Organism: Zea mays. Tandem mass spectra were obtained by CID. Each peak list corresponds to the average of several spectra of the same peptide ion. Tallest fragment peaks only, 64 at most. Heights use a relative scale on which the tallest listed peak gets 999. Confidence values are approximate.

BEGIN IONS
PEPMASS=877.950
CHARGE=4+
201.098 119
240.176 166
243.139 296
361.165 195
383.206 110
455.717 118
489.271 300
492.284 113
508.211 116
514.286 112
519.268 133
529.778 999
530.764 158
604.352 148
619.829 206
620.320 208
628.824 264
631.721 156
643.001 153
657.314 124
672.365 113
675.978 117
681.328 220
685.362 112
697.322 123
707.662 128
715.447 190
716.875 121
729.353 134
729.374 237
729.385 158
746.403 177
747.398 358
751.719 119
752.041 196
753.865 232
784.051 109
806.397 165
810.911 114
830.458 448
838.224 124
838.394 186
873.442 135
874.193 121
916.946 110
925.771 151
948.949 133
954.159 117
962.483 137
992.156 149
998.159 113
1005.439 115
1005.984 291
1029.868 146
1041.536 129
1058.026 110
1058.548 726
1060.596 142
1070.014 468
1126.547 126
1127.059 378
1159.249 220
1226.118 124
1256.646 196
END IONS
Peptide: LEYLN[Deamidated]IGGGLGIDYHHTDAVLPTPMDLINTVR
Confidence: good, 90%
Residues whose order the peaks leave open: L1-E2, Y3-L4, N5-I6, G7-D18, A19-V20, P24-M25, N29-R32
Peak assignments:
489.27,y4
715.45,y6
830.46,y7
1058.55,y9
529.78,y9(2+)
1256.65,y11
628.82,y11(2+)
685.36,y12(2+)
243.14,b2
519.27,b4
747.40,b6
657.31,b18(3+)
1127.06,b21(2+)
751.72,b21(3+)
784.05,b22(3+)
1226.12,b23(2+)
1041.54,y9-NH3
619.83,y11-H2O(2+)
620.32,y11-NH3(2+)
729.39,b6-H2O
873.44,precursor-H2O(4+)
752.04,b21(3+) iso1